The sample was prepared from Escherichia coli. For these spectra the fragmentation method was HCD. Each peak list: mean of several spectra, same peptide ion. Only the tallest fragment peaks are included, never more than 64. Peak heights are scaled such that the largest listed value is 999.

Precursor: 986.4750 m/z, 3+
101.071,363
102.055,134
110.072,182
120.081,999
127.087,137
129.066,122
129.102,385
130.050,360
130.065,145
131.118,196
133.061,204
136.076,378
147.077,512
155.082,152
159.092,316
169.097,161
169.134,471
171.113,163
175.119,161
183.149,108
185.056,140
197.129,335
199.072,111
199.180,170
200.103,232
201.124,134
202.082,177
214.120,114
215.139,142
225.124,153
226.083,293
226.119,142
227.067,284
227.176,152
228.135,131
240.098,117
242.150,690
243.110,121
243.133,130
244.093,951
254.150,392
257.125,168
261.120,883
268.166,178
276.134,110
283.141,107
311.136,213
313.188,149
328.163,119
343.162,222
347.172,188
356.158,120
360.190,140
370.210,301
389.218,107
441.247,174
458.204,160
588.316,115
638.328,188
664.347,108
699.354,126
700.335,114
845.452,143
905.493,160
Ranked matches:
#1 IQQAFFGLFTGETEDKWGWLDQVNQ - fairly confident, 90%
Modifications: none
Formula: C137H193N33O41
Calculated mass: 2956.4032 Da
Bonds covered: 8 of 24
Protein match: Branched-chain-amino-acid aminotransferase (ilvE, P0AB80)
Protein positions: 285-309
Organism: Escherichia coli
Order taken from the database: I1-Q2, F6-L8, F9-Q22
Matched peaks:
- y1, 147.08
- y2, 261.12
- y3, 360.19
- b2, 242.15
- b3, 370.21
- b4, 441.25
- b5, 588.32
- b8, 905.49
- y1-H2O, 129.07
- y1-NH3, 130.05
- y2-H2O, 243.11
- y2-NH3, 244.09
- y3-NH3, 343.16
- b2-NH3, 225.12
- int GL, 171.11
- int QA, 200.10
- int VN, 214.12
- int QV, 228.14
- int QQ, 257.13
- int QQA, 328.16
- int QAF, 347.17
- imm. Q, 101.07
- imm. E, 102.06
- imm. F, 120.08
- imm. W, 159.09